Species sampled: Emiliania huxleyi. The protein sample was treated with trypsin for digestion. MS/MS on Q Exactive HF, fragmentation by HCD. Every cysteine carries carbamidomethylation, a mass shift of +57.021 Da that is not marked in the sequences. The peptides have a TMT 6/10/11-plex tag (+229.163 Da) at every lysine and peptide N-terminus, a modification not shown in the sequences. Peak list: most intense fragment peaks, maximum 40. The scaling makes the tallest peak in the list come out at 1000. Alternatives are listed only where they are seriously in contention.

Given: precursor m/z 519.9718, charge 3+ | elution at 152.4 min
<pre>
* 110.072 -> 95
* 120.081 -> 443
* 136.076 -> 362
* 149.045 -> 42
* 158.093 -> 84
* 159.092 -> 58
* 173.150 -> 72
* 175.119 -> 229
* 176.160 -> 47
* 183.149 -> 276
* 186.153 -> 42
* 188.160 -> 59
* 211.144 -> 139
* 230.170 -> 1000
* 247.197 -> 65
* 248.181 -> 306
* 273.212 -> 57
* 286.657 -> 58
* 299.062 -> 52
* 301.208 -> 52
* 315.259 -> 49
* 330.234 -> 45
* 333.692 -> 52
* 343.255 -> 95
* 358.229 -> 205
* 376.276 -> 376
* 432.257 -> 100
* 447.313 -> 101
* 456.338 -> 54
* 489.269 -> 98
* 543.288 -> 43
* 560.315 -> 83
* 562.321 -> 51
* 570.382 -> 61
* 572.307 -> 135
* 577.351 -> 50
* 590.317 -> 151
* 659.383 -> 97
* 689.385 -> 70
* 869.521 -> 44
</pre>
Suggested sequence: QMTVPLVQGSLR, 0.99
Mods: only the fixed ones; Monoisotopic mass: 1556.8911 Da; Error: +1.6 ppm; Intensity explained: 44%; Cleavages seen: 8 of 11; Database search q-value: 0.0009; Precursor neutral mass: 1556.894 Da; Order taken from the database: P5-L6, G9-L11
Identified fragments:
<pre>
* 110.072 -> 95 ?
* 120.081 -> 443 ?
* 136.076 -> 362 ?
* 149.045 -> 42 ?
* 158.093 -> 84 y1-NH3+
* 159.092 -> 58 ?
* 173.150 -> 72 ?
* 175.119 -> 229 y1+
* 176.160 -> 47 ?
* 183.149 -> 276 ?
* 186.153 -> 42 ?
* 188.160 -> 59 ?
* 211.144 -> 139 ?
* 230.170 -> 1000 whole tag
* 247.197 -> 65 ?
* 248.181 -> 306 ?
* 273.212 -> 57 ?
* 286.657 -> 58 ?
* 299.062 -> 52 ?
* 301.208 -> 52 ?
* 315.259 -> 49 ?
* 330.234 -> 45 a1+
* 333.692 -> 52 ?
* 343.255 -> 95 ?
* 358.229 -> 205 b1+
* 376.276 -> 376 ?
* 432.257 -> 100 y4+
* 447.313 -> 101 ?
* 456.338 -> 54 ?
* 489.269 -> 98 b2+
* 543.288 -> 43 y5-NH3+
* 560.315 -> 83 y5+
* 562.321 -> 51 a3+
* 570.382 -> 61 ?
* 572.307 -> 135 b3-H2O+
* 577.351 -> 50 ?
* 590.317 -> 151 b3+
* 659.383 -> 97 y6+
* 689.385 -> 70 b4+
* 869.521 -> 44 y8+
</pre>